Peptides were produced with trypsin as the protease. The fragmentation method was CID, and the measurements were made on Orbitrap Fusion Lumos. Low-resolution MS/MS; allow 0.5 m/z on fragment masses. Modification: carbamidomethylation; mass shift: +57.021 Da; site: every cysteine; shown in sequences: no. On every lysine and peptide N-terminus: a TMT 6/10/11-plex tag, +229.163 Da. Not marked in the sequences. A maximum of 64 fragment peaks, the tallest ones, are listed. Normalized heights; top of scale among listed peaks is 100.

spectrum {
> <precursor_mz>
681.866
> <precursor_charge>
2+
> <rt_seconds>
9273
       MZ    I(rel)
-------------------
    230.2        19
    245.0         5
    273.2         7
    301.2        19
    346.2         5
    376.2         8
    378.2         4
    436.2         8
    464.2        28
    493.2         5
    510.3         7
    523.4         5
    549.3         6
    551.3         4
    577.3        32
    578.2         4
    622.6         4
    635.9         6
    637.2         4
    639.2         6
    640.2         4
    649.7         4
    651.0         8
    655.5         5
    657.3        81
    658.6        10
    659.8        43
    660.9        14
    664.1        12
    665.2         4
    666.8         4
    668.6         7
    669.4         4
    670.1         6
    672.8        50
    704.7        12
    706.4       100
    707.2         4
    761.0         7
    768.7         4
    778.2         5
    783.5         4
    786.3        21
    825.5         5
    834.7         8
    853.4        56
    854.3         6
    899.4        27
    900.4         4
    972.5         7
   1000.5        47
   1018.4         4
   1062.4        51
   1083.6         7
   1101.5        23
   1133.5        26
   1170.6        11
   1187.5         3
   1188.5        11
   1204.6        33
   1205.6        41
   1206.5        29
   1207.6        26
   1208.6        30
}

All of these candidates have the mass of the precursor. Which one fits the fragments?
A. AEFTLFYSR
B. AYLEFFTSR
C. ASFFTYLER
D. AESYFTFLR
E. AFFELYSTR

The peptide is AYLEFFTSR (B).

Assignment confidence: high, 99%
Annotated peaks: 245.0: y2-NH3; 273.2: a1; 301.2: b1; 346.2: y3-NH3; 436.2: a2; 464.2: b2; 493.2: y4-NH3; 510.3: y4; 549.3: a3; 577.3: b3; 578.2: b3 13C; 639.2: y5-H2O; 657.3: y5; 672.8: parent-H2O²⁺; 706.4: b4; 707.2: b4 13C; 786.3: y6; 825.5: a5; 853.4: b5; 854.3: b5 13C; 899.4: y7; 900.4: y7 13C; 972.5: a6; 1000.5: b6; 1062.4: y8; 1083.6: b7-H2O; 1101.5: b7; 1170.6: b8-H2O; 1188.5: b8